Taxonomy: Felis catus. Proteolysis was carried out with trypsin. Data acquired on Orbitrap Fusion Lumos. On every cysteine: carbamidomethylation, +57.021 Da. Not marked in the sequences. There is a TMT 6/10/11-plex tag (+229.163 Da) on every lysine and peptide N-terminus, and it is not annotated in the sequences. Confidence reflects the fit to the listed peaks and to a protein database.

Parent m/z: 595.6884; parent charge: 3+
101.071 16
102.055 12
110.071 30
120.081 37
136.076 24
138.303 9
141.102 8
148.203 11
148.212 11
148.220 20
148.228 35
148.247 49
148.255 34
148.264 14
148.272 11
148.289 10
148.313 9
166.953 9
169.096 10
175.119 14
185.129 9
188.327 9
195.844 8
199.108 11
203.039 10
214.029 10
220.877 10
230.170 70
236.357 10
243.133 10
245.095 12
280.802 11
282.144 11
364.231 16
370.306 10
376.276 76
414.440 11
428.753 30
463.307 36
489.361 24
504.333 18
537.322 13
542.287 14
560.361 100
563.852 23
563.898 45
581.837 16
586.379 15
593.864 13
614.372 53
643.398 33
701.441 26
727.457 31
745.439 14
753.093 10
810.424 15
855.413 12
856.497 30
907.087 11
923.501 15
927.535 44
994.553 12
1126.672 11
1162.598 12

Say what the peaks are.
376.276,y1 +K
463.307,y2 +S
560.361,y3 +P
745.439,y5 +GQ
614.372,b4
727.457,b5 +I
856.497,b6 +E
927.535,b7 +A
586.379,a4
101.071,Imm-Q
102.055,Imm-E
230.170,cleaved tag

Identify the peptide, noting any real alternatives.
TPSVIEALGQPSK - 99%

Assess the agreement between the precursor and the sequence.
Compared with the calculated m/z (595.6889), the error amounts to -0.9 ppm.

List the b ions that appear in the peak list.
b4, b5, b6 and b7.